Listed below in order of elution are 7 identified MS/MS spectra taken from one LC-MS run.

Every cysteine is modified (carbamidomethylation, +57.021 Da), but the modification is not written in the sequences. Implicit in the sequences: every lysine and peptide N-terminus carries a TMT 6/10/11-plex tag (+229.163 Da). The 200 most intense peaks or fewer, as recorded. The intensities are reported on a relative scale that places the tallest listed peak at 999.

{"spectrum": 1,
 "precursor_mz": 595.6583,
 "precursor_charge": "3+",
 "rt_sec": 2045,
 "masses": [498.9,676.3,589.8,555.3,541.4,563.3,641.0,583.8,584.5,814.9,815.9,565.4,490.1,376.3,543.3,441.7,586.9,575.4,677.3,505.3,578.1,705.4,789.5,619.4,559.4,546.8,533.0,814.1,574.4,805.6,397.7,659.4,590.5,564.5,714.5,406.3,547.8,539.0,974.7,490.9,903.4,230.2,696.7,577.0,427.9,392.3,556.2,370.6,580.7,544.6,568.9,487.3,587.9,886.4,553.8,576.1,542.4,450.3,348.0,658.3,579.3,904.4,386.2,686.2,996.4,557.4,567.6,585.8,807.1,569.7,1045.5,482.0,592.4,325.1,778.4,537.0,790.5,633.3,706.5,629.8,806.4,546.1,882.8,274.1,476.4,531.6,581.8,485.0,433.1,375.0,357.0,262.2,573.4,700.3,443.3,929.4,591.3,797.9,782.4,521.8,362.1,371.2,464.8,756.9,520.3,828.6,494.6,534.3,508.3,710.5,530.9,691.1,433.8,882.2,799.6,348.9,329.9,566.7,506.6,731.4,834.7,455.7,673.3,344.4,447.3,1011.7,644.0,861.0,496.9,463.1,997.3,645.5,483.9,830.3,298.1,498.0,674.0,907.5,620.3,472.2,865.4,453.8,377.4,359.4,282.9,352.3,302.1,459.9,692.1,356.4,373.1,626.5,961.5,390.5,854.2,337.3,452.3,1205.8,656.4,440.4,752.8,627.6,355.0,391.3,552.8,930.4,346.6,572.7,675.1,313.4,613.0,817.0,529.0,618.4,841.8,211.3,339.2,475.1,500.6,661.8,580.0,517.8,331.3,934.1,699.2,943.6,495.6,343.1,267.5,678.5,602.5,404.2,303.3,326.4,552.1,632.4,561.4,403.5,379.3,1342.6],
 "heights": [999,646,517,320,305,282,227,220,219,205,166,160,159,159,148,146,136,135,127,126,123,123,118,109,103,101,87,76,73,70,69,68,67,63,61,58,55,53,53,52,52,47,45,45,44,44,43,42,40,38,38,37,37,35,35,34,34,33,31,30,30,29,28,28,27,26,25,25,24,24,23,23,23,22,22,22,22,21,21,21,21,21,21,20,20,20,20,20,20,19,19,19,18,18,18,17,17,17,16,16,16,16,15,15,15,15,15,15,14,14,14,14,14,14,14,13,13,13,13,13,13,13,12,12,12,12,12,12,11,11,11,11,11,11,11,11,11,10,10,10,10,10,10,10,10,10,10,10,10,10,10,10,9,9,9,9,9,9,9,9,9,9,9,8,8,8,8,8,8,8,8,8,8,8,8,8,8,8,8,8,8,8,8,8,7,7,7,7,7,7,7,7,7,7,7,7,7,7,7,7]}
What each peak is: y1 +K (376.3); y2 +E (505.3); y3 +N (619.4); y4 +G (676.3); y5 +I (789.5); y7 +AN (974.7); b1 +R (386.2); b6++ (441.7); b7++ +N (498.9); b8++ +I (555.3); b9++ +G (583.8); b10++ +N (641.0); b11++ +E (705.4); y2-H2O (487.3); y4-NH3 (659.4); b3-NH3 (563.3); precursor-H2O+++ (589.8); y1 M+1 (377.4); b3-NH3 M+1 (564.5); y3 M+1 (620.3); y4 M+1 (677.3); y5 M+1 (790.5)
Match: RGHCAANIGNEK, 99%
Mods: only the fixed ones
Calculated mass: 1783.9517 Da

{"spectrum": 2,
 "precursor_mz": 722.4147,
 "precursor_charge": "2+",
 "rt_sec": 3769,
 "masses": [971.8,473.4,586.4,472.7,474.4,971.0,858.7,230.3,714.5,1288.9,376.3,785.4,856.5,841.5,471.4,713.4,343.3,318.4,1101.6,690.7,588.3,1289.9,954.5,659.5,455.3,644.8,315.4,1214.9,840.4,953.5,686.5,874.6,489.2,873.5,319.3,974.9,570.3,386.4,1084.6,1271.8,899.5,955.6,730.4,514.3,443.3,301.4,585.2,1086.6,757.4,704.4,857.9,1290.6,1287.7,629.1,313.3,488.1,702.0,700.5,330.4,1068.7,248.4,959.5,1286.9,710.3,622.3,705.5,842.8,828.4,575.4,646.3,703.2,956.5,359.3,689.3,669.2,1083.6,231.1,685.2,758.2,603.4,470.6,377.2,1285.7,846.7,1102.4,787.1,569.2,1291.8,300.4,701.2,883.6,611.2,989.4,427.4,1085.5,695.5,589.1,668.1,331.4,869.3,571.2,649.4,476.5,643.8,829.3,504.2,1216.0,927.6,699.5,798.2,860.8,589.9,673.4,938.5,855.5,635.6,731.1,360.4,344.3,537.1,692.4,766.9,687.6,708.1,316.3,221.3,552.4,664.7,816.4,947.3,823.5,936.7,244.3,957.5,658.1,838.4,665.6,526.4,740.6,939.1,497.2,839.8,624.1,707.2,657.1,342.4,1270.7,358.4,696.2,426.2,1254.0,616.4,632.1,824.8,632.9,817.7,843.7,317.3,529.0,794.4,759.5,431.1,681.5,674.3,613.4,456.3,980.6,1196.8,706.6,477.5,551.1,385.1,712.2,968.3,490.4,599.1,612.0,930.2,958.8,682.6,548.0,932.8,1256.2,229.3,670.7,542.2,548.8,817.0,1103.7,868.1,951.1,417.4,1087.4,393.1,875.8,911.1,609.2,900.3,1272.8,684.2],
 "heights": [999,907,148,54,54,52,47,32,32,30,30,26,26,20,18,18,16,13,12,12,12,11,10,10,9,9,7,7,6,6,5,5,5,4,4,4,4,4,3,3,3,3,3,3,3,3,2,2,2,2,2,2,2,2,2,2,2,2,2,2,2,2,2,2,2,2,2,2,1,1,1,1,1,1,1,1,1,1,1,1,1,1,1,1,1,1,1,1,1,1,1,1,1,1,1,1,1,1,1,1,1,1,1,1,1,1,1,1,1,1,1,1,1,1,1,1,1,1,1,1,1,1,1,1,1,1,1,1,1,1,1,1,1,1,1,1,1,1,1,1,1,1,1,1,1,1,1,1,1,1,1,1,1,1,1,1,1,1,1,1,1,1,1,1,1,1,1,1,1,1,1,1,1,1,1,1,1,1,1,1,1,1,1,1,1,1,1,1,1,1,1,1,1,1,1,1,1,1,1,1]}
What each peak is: y1 +K (376.3); y2 +P (473.4); y6 (858.7); b3 +LQD (586.4); b4 +Q (714.5); b5 +A (785.4); b6 +A (856.5); b7 +D (971.8); y6-NH3 (841.5); y1 M+1 (377.2); y2 M+1 (474.4)
Match: LQDQAADPK, 99%
Mods: only the fixed ones
Calculated mass: 1442.8135 Da

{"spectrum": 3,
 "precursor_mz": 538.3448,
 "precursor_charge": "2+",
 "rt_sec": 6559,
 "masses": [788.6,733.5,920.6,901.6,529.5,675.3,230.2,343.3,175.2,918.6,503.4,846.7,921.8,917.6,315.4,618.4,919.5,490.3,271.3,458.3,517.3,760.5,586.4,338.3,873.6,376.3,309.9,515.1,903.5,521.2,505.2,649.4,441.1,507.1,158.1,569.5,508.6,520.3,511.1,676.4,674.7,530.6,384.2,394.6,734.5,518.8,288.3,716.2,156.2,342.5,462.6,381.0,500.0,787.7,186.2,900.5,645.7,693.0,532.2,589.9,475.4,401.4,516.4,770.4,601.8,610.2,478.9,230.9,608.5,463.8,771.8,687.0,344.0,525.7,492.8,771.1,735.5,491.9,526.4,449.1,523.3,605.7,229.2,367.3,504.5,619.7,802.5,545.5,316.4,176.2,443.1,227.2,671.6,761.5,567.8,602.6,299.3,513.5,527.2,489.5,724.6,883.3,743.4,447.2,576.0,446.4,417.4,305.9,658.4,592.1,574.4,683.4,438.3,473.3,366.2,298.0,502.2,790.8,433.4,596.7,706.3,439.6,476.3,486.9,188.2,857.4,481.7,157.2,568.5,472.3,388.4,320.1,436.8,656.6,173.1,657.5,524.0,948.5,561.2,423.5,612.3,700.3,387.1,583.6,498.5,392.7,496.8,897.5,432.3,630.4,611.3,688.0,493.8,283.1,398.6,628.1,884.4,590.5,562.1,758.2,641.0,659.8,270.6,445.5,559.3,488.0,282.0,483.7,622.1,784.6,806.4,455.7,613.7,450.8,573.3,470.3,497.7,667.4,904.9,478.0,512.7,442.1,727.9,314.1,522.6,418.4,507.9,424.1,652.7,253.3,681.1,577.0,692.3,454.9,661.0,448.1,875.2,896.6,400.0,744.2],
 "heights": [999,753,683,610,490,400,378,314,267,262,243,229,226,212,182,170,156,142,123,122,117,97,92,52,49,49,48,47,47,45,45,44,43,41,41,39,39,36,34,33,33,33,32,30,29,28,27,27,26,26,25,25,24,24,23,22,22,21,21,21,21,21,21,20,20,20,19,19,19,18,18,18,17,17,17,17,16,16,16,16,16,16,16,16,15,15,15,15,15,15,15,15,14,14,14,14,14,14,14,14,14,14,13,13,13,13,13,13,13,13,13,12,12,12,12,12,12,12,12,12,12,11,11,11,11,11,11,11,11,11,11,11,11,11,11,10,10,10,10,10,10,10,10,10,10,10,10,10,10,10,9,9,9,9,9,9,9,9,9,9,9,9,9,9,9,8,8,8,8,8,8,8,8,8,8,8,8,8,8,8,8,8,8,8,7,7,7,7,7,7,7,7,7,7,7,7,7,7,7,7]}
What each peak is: y1 +R (175.2); y2 +I (288.3); y3 +L (401.4); y4 +G (458.3); y5 +Q (586.4); y6 +F (733.5); b1 +I (343.3); b2 +F (490.3); b3 +Q (618.4); b4 +G (675.3); b5 +L (788.6); b6 +I (901.6); y1-NH3 (158.1); y2-NH3 (271.3); a1 (315.4); a6 (873.6); precursor-H2O++ (529.5); b4 M+1 (676.4); y6 M+1 (734.5)
Match: IFQGLIR, 95%
Mods: only the fixed ones
Calculated mass: 1074.6753 Da

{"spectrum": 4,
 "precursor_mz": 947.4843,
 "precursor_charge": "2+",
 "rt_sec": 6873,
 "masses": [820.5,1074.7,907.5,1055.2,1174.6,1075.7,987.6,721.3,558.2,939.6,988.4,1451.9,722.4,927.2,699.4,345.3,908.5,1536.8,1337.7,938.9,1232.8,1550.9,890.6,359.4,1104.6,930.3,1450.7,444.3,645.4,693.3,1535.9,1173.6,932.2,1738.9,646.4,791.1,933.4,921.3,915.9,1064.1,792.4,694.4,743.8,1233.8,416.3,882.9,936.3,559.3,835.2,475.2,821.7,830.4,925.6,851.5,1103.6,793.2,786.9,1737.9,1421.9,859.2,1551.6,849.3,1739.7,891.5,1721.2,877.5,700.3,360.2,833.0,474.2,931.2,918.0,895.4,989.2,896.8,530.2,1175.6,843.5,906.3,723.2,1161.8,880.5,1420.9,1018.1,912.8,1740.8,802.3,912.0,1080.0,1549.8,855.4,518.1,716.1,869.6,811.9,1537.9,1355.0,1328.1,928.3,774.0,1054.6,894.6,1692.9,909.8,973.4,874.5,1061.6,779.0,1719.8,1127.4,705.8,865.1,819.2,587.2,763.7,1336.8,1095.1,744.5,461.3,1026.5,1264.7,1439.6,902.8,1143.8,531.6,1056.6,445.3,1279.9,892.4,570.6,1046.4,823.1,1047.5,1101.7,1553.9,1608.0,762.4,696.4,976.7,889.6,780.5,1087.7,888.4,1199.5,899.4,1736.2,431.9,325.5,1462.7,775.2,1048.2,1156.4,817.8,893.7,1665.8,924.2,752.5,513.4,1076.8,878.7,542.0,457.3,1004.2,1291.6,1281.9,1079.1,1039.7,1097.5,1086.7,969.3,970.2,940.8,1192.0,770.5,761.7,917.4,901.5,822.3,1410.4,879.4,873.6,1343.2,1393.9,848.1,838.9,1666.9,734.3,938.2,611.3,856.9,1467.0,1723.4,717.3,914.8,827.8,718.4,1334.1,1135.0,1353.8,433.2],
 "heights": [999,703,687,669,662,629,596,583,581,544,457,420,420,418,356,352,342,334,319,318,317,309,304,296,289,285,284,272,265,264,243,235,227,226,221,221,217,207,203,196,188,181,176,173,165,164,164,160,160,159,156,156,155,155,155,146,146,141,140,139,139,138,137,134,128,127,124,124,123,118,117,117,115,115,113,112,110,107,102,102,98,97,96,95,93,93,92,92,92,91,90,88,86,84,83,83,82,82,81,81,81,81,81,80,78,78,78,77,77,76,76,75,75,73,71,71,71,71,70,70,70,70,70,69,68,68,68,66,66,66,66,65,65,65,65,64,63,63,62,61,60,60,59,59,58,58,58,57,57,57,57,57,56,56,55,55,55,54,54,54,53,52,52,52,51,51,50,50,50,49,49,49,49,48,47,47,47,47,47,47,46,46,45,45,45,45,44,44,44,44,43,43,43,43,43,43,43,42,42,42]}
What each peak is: y3 +ALR (359.4); y4 +D (474.2); y6 +ME (734.3); y8 +VG (890.6); y9 +P (987.6); y10 +S (1074.7); y11 +V (1173.6); y12 +Y (1336.8); y13 +N (1450.7); y14 +V (1549.8); b1 +D (345.3); b2 +V (444.3); b3 +N (558.2); b4 +Y (721.3); b5 +V (820.5); b6 +S (907.5); b8 +PV (1103.6); b11 +GME (1420.9); b12 +D (1535.9); b14 +AL (1719.8); y4-NH3 (457.3); y10-H2O (1056.6); b6-H2O (889.6); b8-NH3 (1086.7); a2 (416.3); precursor-H2O++ (938.9); b2 M+1 (445.3); b3 M+1 (559.3); b5 M+1 (821.7); y8 M+1 (891.5); b6 M+1 (908.5); y9 M+1 (988.4)
Match: DVNYVSPVGMEDALR, 99%
Mods: only the fixed ones
Calculated mass: 1892.9505 Da

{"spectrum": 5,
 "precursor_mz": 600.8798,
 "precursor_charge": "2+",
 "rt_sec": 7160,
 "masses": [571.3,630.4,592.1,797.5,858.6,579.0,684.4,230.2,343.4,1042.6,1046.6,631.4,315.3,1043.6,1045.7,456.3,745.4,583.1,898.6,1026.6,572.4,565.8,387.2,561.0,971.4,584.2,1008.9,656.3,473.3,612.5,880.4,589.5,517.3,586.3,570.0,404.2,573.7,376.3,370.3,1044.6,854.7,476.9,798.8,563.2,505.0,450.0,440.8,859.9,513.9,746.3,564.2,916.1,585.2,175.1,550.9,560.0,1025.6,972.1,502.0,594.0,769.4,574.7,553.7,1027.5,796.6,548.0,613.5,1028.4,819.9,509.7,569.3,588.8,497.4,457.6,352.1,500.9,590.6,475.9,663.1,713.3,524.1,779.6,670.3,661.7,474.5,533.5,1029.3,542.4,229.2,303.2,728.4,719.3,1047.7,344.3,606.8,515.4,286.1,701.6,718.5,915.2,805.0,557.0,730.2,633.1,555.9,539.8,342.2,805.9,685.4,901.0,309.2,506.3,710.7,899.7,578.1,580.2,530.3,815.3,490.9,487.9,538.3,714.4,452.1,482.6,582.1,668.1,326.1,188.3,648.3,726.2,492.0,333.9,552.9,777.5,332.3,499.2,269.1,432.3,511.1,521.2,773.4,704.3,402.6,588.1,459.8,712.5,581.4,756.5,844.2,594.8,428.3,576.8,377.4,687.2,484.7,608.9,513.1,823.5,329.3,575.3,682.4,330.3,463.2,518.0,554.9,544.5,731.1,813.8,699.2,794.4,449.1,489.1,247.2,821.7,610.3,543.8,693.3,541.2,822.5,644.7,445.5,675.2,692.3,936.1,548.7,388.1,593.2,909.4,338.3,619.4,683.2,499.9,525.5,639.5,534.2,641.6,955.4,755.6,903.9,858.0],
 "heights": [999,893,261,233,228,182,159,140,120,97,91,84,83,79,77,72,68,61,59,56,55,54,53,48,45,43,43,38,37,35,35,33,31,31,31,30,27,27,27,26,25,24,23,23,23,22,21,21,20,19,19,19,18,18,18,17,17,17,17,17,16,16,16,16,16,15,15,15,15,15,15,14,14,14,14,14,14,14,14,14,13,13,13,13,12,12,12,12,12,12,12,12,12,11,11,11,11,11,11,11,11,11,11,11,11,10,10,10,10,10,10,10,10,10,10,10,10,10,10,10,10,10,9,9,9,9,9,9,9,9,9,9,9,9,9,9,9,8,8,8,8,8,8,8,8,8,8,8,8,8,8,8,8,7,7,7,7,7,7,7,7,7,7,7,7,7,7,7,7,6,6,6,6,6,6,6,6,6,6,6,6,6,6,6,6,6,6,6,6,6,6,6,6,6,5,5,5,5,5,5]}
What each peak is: y3 +TQR (404.2); y4 +I (517.3); y5 +L (630.4); y6 +D (745.4); y7 +I (858.6); b1 +I (343.4); b2 +I (456.3); b3 +D (571.3); b4 +L (684.4); b5 +I (797.5); b6 +T (898.6); b7 +Q (1026.6); y3-NH3 (387.2); a1 (315.3); precursor-H2O++ (592.1); y3-NH3 M+1 (388.1); b3 M+1 (572.4); y5 M+1 (631.4); b4 M+1 (685.4); y6 M+1 (746.3); b6 M+1 (899.7); b7 M+1 (1027.5)
Match: IIDLITQR, 99%
Mods: only the fixed ones
Calculated mass: 1199.7441 Da

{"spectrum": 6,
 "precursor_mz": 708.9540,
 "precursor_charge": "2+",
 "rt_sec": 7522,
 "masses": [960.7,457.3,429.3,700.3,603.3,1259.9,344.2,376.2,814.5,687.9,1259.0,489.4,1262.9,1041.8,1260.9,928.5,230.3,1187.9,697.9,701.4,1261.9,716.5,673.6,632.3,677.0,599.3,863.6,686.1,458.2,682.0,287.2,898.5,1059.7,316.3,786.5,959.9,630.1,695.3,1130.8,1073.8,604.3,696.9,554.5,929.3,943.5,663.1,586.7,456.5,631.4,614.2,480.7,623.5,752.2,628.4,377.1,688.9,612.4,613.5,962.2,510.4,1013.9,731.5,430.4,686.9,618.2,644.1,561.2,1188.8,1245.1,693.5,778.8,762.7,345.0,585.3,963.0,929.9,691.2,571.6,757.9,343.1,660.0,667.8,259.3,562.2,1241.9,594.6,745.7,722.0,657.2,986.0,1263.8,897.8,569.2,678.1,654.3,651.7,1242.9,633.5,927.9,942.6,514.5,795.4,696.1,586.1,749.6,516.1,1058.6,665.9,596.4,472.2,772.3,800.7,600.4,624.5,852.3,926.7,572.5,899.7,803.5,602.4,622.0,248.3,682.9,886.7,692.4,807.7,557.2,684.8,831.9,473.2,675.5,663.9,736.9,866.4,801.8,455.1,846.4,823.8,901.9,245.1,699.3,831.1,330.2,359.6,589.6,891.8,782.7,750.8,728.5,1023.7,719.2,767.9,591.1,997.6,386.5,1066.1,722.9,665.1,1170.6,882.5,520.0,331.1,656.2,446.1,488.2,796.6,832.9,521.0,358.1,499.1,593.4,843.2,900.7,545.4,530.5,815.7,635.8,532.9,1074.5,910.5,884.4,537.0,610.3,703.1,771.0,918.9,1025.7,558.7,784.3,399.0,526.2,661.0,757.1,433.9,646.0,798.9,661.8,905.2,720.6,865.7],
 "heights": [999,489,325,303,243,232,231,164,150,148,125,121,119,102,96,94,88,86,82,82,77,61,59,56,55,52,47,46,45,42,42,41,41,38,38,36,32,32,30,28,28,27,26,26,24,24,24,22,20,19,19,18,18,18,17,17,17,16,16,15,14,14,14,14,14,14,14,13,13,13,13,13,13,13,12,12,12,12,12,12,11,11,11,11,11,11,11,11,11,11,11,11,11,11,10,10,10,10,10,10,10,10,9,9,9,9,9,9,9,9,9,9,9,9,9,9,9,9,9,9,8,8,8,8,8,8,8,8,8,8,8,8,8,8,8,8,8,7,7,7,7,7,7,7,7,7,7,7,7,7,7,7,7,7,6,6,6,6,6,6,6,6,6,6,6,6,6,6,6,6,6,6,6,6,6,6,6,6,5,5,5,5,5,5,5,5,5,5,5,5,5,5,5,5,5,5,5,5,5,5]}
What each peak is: y1 +K (376.2); y2 +L (489.4); y3 +N (603.3); y4 +I (716.5); y5 +F (863.6); y6 +P (960.7); y7 +L (1073.8); y8 +G (1130.8); b1 +G (287.2); b2 +G (344.2); b3 +L (457.3); b4 +P (554.5); b5 +F (701.4); b6 +I (814.5); b7 +N (928.5); b8 +L (1041.8); y6-NH3 (943.5); a2 (316.3); a3 (429.3); a6 (786.5); precursor-H2O++ (700.3); y1 M+1 (377.1); b3 M+1 (458.2); y3 M+1 (604.3); b6 M+1 (815.7)
Match: GGLPFINLK, 99%
Mods: only the fixed ones
Calculated mass: 1415.8906 Da

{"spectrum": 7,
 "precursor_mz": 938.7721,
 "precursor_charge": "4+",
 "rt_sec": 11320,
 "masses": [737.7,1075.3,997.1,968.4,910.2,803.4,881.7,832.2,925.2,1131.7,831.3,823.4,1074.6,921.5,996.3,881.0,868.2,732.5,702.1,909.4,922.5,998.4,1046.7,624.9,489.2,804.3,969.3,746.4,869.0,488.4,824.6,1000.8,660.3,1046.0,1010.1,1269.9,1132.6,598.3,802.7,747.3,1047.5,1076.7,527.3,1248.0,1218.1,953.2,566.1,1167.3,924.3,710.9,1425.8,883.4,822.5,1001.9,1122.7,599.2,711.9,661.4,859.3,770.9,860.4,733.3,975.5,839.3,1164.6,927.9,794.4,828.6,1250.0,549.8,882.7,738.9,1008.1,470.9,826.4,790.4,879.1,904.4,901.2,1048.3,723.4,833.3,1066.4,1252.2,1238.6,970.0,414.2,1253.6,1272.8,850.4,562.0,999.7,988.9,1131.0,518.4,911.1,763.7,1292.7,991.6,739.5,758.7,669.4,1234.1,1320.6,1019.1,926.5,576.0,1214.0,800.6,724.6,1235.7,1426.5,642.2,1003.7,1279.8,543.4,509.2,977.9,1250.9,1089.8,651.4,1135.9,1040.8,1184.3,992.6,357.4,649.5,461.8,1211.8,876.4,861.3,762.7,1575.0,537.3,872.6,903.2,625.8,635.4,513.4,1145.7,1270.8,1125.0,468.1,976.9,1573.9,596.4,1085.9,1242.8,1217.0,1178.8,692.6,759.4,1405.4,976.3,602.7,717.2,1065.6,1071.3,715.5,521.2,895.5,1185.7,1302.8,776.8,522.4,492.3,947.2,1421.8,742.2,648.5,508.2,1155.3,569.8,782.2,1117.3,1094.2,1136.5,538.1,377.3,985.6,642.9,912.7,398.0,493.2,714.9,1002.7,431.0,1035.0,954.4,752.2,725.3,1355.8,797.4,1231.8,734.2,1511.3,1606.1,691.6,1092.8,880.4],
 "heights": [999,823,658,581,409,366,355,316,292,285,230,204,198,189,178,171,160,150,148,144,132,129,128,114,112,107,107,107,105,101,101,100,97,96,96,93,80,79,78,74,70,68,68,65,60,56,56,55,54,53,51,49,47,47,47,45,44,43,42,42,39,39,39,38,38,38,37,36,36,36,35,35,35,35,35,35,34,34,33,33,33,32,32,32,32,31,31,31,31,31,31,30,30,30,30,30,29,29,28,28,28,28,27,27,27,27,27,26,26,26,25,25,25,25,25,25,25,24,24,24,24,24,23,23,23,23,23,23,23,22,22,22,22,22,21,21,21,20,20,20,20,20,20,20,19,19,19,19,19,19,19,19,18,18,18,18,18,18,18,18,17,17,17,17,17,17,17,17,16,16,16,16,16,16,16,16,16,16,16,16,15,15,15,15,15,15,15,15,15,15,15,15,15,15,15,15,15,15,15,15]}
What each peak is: y6 (732.5); y8 +DQ (975.5); y15++ (868.2); y17++ +SL (968.4); y18++ +G (996.3); y19++ +V (1046.0); b2 +AL (414.2); b3 +L (527.3); b6 +APQ (823.4); b8 +PA (991.6); b11++ +TGV (624.9); b14++ +ATA (746.4); b17++ +LGV (881.0); b18++ +G (909.4); b20++ +SL (1010.1); b20-H2O++ (1000.8); y4 or y8++ (488.4); y20++ or b9-H2O (1074.6); y6 M+1 (733.3); b6 M+1 (824.6); y8 M+1 (976.3); b8 M+1 (992.6)
Match: ALLAPQPATGVATALGVGSLPIVGVFFDQPFPTDR, 99%
Mods: only the fixed ones
Calculated mass: 3751.0552 Da

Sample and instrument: Sampled organism(s): Paratrimastix pyriformis. The sample: material: cells; tmt channels: differential centrifugation subcellular fractions (LOPIT). Cleavage enzyme: trypsin. The measurements used Orbitrap Fusion as the mass spectrometer and CID for fragmentation. Fragment m/z values are accurate only to about 0.5.